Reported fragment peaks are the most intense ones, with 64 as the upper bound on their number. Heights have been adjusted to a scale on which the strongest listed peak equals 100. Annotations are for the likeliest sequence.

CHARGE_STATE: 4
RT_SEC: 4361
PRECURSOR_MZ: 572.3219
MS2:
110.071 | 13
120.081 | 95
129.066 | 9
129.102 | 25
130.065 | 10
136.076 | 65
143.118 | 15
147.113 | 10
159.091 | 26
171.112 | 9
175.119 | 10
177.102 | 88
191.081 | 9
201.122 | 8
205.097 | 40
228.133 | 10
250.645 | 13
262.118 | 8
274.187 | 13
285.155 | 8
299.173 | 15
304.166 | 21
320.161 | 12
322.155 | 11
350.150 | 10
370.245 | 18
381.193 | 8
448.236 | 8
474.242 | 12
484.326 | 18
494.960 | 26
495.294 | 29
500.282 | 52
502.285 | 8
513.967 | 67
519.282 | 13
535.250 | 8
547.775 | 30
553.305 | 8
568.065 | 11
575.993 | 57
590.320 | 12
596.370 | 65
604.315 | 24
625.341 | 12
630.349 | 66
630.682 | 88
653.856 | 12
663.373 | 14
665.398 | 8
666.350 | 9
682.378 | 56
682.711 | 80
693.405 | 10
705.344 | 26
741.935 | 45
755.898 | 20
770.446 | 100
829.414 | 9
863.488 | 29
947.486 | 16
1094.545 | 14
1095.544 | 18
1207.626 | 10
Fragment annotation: y1 +R (175.12), y11^2+ (596.37), y13^2+ +GH (693.41), y14^2+ +P (741.94), y14^3+ (494.96), y15^2+ +G (770.45), y15^3+ (513.97), y16^2+ +W (863.49), y16^3+ (575.99), y17^3+ +Y (630.35), y18^3+ +V (663.37), y19^3+ +G (682.38), b2 +AG (129.07), b4 +IG (299.17), b11 (1095.54), p-NH3^4+ (568.07), internal GI-CO (143.12), internal GI (171.11), internal LN (228.13), internal GVY (320.16), internal YW-CO (322.16), internal YW (350.15), imm. H (110.07), imm. Y (136.08), imm. W (159.09), y14^3+ iso1 (495.29), y17^3+ iso1 (630.68), y19^3+ iso1 (682.71)
Interpretation: AGIGVYWGPGHPLNVGIRLPGR, high
PTMs: none | Error: +1.7 ppm | Explained intensity: 58% | Bond coverage: 10 of 21 | From protein: Ribonuclease H1 (RNASEH1, O60930) | Protein positions: 158-179 | Measured neutral mass: 2285.258 Da | Order taken from the database: A1-G2, G10-H11, P12-G21

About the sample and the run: Source organism: Homo sapiens. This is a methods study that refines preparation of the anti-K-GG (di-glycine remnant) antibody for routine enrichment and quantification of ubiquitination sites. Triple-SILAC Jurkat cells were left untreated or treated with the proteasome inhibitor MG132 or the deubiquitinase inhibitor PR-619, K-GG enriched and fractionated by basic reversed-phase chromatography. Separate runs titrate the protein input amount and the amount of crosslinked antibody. Conditions of this sample: extract: K-GG peptide immunoprecipitation; dose: 5 mg protein input. The proteins underwent trypsin digestion. Fragmentation method: HCD.